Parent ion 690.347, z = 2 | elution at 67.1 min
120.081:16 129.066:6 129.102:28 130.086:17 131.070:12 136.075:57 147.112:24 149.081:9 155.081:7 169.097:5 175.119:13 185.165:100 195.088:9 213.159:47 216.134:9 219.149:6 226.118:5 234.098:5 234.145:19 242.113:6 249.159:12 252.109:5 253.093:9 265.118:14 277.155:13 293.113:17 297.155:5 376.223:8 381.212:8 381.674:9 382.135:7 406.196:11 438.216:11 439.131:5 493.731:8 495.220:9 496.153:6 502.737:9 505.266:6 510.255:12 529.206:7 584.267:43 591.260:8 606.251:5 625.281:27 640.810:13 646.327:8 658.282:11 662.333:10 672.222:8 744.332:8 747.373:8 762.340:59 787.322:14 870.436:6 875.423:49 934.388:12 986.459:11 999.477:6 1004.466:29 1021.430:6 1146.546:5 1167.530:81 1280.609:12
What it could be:
#1 VLYELHDEFSK | 0.99
Calculated mass: 1378.6769 Da | Matched intensity: 81% | Cleavages seen: 10 of 10 | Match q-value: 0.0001
Peaks accounted for: 120.081 = Imm-F; 129.102 = y1-H2O; 130.086 = y1-NH3; 136.075 = Imm-Y; 147.112 = y1; 185.165 = a2; 213.159 = b2; 216.134 = y2-H2O; 234.145 = y2; 249.159 = LY-CO internal; 253.093 = HD internal; 265.118 = YE-CO internal; 277.155 = LY internal; 293.113 = YE internal; 376.223 = b3; 381.212 = y3; 381.674 = y6++; 382.135 = HDE internal; 406.196 = LYE internal; 438.216 = y7++; 493.731 = y8-H2O++; 495.220 = ELHD internal; 502.737 = y8++; 505.266 = b4; 510.255 = y4; 529.206 = HDEF internal; 584.267 = y9++; 625.281 = y5; 640.810 = y10++; 744.332 = y6-H2O; 762.340 = y6; 870.436 = b7; 875.423 = y7; 986.459 = y8-H2O; 999.477 = b8; 1004.466 = y8; 1146.546 = b9; 1167.530 = y9; 1280.609 = y10

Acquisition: The sample comes from Marchantia polymorpha. Protein digestion was performed with trypsin. Instrument = Orbitrap Exploris 480; fragmentation = HCD.